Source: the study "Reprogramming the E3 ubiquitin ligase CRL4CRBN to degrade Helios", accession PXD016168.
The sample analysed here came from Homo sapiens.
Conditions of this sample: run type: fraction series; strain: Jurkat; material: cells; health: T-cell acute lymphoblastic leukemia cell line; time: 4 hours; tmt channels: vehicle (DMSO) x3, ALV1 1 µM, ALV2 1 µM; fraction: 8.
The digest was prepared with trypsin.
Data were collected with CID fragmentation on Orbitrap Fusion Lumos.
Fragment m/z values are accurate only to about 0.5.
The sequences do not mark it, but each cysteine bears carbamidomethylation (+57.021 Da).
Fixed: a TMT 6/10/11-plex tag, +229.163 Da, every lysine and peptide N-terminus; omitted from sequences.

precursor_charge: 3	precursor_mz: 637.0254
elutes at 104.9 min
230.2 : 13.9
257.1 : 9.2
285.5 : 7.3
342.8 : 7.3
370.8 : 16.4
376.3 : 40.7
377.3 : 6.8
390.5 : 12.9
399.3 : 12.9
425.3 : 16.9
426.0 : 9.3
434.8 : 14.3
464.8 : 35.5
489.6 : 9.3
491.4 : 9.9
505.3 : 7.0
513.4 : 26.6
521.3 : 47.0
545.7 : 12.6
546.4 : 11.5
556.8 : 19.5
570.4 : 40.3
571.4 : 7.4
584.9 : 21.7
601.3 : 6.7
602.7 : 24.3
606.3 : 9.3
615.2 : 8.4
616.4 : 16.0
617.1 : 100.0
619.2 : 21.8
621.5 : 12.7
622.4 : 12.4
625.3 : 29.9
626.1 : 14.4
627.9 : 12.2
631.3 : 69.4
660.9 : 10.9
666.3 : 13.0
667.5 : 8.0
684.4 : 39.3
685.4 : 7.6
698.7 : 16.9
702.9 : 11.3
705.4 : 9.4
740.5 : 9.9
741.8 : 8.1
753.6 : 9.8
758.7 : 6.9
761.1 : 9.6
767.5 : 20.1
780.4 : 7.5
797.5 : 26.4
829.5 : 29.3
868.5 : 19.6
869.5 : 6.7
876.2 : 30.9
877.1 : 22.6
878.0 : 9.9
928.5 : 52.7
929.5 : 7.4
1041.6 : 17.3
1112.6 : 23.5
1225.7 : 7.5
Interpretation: DYTGYVLALNGHK
Confidence: confident, 99%
Molecular formula: C82[13C]8H139N19[15N]2O24
Monoisotopic mass: 1908.0511 Da
Precursor error: +1.7 ppm
Intensity explained: 53%
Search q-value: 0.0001
Protein's organism: Homo sapiens
Order not fixed by the main ion series: D1-G4
Peak assignments: 342.8 -> y4^2 | 376.3 -> y1 | 377.3 -> y1 M+1 | 399.3 -> y5^2 | 434.8 -> y6^2 | 464.8 -> b6^2 | 491.4 -> y7^2 | 513.4 -> y2 | 521.3 -> b7^2 | 556.8 -> b8^2 | 570.4 -> y3 | 571.4 -> y3 M+1 | 631.3 -> prec-H2O^3 | 666.3 -> b4 | 684.4 -> y4 | 685.4 -> y4 M+1 | 698.7 -> b11^2 | 767.5 -> b12^2 | 780.4 -> y5-NH3 | 797.5 -> y5 | 829.5 -> b5 | 868.5 -> y6 | 869.5 -> y6 M+1 | 928.5 -> b6 | 929.5 -> b6 M+1 | 1041.6 -> b7 | 1112.6 -> b8 | 1225.7 -> b9